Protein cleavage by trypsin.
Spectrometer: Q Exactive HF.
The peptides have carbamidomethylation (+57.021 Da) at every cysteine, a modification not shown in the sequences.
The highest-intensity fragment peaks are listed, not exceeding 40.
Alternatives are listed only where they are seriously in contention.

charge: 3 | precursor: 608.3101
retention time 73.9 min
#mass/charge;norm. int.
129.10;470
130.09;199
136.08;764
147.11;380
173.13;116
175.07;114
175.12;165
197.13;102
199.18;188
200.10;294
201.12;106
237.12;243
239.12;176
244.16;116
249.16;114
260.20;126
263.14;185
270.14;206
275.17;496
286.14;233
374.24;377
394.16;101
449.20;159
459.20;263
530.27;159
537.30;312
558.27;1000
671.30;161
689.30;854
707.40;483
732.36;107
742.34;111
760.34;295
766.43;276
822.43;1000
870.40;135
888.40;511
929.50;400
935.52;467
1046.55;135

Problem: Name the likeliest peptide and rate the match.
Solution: HTGYVMAQIDGLYVGAK
Confidence: very high

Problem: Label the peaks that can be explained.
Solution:
- y1-H2O, 129.10
- y1-NH3, 130.09
- immonium Y, 136.08
- y1, 147.11
- internal AQ, 200.10
- y2-NH3, 201.12
- b2, 239.12
- internal YV, 263.14
- y3, 275.17
- internal IDG, 286.14
- y4, 374.24
- internal DGLY, 449.20
- b4, 459.20
- a5, 530.27
- y5, 537.30
- b5, 558.27
- b6-H2O, 671.30
- b6, 689.30
- y7, 707.40
- b7-H2O, 742.34
- b7, 760.34
- y8, 822.43
- b8-H2O, 870.40
- b8, 888.40
- y9, 935.52
- y10-NH3, 1046.55

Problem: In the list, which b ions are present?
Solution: b2, b4, b5, b6, b7 and b8.

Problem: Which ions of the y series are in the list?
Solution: y1, y3, y4, y5, y7, y8 and y9.

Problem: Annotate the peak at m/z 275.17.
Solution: Peak m/z 275.17 -> y3: the last 3 residues (GAK), charge 1+.